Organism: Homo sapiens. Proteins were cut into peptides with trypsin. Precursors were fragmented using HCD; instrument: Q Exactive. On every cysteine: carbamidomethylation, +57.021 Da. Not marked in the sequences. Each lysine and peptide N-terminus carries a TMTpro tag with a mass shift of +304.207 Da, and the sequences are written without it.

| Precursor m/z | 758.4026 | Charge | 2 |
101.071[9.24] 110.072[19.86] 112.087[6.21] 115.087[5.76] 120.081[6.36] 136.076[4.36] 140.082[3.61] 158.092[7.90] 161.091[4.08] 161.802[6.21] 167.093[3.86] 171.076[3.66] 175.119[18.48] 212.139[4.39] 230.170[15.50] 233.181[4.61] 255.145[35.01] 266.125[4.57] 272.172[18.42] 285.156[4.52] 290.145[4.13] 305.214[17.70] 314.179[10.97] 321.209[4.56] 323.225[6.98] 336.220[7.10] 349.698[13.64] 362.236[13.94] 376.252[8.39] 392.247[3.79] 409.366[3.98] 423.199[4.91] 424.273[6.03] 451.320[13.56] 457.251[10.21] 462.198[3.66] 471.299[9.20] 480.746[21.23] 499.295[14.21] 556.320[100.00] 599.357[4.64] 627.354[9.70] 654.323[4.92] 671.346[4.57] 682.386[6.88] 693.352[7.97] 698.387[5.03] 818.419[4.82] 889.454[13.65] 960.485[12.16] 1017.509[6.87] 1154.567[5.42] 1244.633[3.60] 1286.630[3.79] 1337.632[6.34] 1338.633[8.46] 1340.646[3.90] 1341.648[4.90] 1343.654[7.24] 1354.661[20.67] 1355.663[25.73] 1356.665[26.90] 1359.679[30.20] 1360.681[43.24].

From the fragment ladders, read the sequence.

Precursor: m/z 758.4026; charge: 2+; neutral mass: 1514.791 Da.

Reading from the C-terminal end, the y series starts at water plus a proton (19.018):
y1 175.119: +156.101 = R
y2 272.172: +97.053 = P
y4 457.251: +185.079 = possibly A + N, or G + Q (order not shown)
y5 556.320: +99.069 = V
y6 671.346: +115.026 = D
y7 818.419: +147.073 = F
y8 889.454: +71.035 = A
y9 1017.509: +128.055 = Q
y10 1154.567: +137.058 = H
Step from the last y ion to MH+: 361.23 = G with the terminal +304.21

b series from the N-terminal end, starting value H+ (1.007):
b1 362.236: +361.229 = G with the terminal +304.21
b2 499.295: +137.059 = H
b3 627.354: +128.059 = Q
b4 698.387: +71.033 = A
b6 960.485: +262.098 = possibly D + F, or M + M (order not shown)
b(n) 1244.633: +284.148 = possibly Q + R (order not shown)
Interval from the last b ion to the full peptide (MH+ less H2O): 253.15 = possibly P + R (order not shown)

These steps get as far as GHQAFDV[185.079 Da]PR, leaving the gaps open.

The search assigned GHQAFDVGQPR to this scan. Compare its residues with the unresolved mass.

185.079 = GQ (calculated 185.080)
Whole peptide: calculated 1514.791 Da, measured 1514.791.

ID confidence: 99%
Assignments: 101.071 [Imm-Q] | 110.072 [Imm-H] | 112.087 [Imm-R-NH3] | 120.081 [Imm-F] | 158.092 [y1-NH3] | 175.119 [y1] | 255.145 [y2-NH3] | 266.125 [int HQ] | 272.172 [y2] | 285.156 [int VGQ] | 305.214 [whole tag] | 362.236 [b1] | 457.251 [y4] | 462.198 [int QAFD] | 471.299 [a2] | 480.746 [b6²⁺] | 499.295 [b2] | 556.320 [y5] | 599.357 [a3] | 627.354 [b3] | 654.323 [y6-NH3] | 671.346 [y6] | 698.387 [b4] | 818.419 [y7] | 889.454 [y8] | 960.485 [b6] | 1017.509 [y9] | 1154.567 [y10] | 1244.633 [b9]